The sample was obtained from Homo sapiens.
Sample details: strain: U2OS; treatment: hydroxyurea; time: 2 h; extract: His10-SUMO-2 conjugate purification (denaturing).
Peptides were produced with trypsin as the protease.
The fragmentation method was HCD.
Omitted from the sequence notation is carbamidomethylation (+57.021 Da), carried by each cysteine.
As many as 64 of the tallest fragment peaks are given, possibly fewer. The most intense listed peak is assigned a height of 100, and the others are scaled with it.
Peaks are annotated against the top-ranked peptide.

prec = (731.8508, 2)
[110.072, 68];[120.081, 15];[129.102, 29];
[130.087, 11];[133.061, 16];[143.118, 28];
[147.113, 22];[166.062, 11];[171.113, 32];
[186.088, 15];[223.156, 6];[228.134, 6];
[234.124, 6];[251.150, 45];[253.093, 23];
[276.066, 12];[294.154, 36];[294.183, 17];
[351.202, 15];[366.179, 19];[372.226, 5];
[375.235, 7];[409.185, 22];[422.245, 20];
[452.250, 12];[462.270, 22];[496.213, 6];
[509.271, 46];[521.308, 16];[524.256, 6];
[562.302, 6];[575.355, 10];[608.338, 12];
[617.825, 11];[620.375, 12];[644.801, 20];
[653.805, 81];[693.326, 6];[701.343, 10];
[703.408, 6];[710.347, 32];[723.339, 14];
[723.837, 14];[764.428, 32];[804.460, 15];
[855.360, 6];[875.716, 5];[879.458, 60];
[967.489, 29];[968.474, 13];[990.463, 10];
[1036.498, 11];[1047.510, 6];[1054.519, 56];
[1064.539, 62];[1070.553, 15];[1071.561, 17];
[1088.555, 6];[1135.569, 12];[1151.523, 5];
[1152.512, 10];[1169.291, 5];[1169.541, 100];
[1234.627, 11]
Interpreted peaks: {"147.11": "y1", "294.18": "y2", "351.20": "y3", "452.25": "y4", "509.27": "y5", "608.34": "y6", "967.49": "y10", "1054.52": "y11", "653.81": "y13++", "294.15": "b2", "409.19": "b3", "496.21": "b4", "855.36": "b8", "1169.54": "b12", "130.09": "y1-NH3", "1036.50": "y11-H2O", "644.80": "y13-H2O++", "1151.52": "b12-H2O", "1152.51": "b12-NH3", "129.10": "a1", "723.34": "precursor-NH3++", "228.13": "int(QV)", "253.09": "int(HD)", "110.07": "imm. H", "120.08": "imm. F", "723.84": "precursor-NH3++ 13C"}
Match: (+43.01)-LHDSSGSQVGTGFK (secure, 99%)
Theoretical neutral mass: 1461.6848 Da
Matched intensity: 52%
Cleavages seen: 10 of 13
Protein: E3 SUMO-protein ligase RanBP2 (RANBP2, P49792)
Protein positions: 1829-1842
Organism: Homo sapiens
Order taken from the database: S5-Q8